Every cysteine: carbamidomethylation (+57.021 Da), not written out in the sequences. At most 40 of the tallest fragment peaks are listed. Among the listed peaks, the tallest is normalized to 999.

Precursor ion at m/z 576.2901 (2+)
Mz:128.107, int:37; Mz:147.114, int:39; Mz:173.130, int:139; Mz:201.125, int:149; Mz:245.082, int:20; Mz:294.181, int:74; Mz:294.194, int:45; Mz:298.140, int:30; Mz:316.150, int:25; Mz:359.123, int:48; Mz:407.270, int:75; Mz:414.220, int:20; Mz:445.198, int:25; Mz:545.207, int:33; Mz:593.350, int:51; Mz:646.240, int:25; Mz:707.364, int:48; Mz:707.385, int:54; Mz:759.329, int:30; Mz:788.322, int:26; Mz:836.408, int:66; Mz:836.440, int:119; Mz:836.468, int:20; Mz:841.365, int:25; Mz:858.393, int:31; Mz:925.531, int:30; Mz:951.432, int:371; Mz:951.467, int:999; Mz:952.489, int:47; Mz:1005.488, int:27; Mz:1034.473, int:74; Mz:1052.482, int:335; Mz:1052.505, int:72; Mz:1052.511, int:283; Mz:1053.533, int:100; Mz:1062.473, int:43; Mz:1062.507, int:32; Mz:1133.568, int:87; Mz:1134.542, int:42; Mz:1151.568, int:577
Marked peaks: y(1) (147.114), a(2) (173.130), b(2) (201.125), y(2) (294.181), b(3)-H2O (298.140), b(3) (316.150), internal DEN (359.123), y(3) (407.270), b(4) (445.198), internal DENW (545.207), y(4) (593.350), y(5) (707.385), y(6) (836.440), b(7)-NH3 (841.365), b(7) (858.393), y(7) (951.467), b(8) (1005.488), y(8) (1052.505)
Candidates, best first: {"VTDENWLFK": "high, 99%"}
Explained intensity: 46% | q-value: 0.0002 | From protein: Phospholipid-transporting ATPase (D915_003015, A0A4E0S190) | Protein's organism: Fasciola hepatica | Observed mass: 1150.566 Da | Residues the ladder does not order: none

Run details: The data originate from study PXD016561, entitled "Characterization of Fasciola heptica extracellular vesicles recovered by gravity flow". The sample material stems from Fasciola hepatica. The sample: material: extracellular vesicles from excretory-secretory products; time: adult stage, 5 h culture; extract: gravity flow dialysis isolation. The sample was digested using trypsin.